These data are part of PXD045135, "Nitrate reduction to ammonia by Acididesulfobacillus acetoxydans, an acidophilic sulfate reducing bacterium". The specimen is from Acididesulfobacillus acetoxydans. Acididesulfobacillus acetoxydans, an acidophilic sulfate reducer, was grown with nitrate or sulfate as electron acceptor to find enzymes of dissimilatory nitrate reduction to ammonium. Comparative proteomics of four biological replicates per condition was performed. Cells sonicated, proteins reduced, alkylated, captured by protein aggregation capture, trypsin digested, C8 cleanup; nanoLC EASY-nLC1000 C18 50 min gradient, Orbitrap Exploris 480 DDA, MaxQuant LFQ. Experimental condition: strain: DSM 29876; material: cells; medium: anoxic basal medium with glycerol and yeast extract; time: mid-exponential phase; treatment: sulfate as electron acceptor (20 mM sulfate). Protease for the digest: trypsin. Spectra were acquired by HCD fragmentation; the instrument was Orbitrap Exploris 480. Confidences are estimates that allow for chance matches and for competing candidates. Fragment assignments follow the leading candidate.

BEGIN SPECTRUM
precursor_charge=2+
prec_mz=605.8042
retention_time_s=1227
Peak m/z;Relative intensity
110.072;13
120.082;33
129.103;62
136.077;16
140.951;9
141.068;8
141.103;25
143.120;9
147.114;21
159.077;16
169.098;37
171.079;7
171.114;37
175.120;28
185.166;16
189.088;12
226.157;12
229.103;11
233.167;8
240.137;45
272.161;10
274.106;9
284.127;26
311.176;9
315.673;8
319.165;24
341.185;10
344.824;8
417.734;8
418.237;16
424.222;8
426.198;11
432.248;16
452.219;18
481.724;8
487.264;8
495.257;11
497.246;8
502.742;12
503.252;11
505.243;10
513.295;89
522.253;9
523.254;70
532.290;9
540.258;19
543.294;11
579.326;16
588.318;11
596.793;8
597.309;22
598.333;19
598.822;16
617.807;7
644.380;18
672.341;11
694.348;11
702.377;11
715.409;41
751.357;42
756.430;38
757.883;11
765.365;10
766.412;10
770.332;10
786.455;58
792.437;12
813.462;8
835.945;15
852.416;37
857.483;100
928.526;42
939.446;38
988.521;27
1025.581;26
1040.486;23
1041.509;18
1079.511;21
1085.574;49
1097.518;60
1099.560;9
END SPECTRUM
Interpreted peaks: immonium F = 120.082 | y1-H2O+ = 129.103 | a2+ = 143.120 | y1+ = 147.114 | b2+ = 171.114 | b3+ = 272.161 | internal-TGD = 274.106 | y3+ = 319.165 | b4-H2O+ = 341.185 | y4+ = 432.248 | y11-H2O++ = 540.258 | y5+ = 579.326 | prec-H2O++ = 596.793 | y6+ = 694.348 | y7+ = 751.357 | y8+ = 852.416 | y9+ = 939.446 | y10+ = 1040.486 | y11-H2O+ = 1079.511 | y11+ = 1097.518
Candidates, best first:
1. IGTSTGDFLGDK, 99%
Modified residues: none; Monoisotopic mass: 1209.5877 Da; Share of listed intensity explained: 29%; Cleavages seen: 10 of 11; Species: Acididesulfobacillus acetoxydans; Neutral mass: 1209.594 Da